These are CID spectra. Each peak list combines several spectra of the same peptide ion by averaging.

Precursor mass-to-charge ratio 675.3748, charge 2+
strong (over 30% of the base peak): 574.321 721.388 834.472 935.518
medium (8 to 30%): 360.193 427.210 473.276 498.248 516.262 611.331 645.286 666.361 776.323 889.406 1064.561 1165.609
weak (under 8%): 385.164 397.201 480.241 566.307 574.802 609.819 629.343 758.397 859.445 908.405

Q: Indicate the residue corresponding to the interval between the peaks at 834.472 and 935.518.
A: The residue matching the gap of 101.046 is threonine (T), residue mass 101.048.

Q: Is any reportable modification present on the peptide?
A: No.

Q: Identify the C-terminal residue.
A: Residue: arginine (R).

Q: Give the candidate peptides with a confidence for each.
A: LATETLFTIANR, probability 0.99

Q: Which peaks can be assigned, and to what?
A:
mz,ion
360.19,y3
397.20,b4-H2O
473.28,y4
498.25,b5-H2O
516.26,b5
574.32,y5
609.82,y11-H2O(2+)
611.33,b6-H2O
629.34,b6
666.36,precursor-H2O(2+)
721.39,y6
758.40,b7-H2O
834.47,y7
859.45,b8-H2O
935.52,y8
1064.56,y9
1165.61,y10

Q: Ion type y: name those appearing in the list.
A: y3, y4, y5, y6, y7, y8, y9 and y10.

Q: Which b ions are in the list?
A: b5 and b6.

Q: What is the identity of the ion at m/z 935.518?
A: The ion observed at m/z 935.518 is y8. It represents the last 8 residues (TLFTIANR), charge 1+.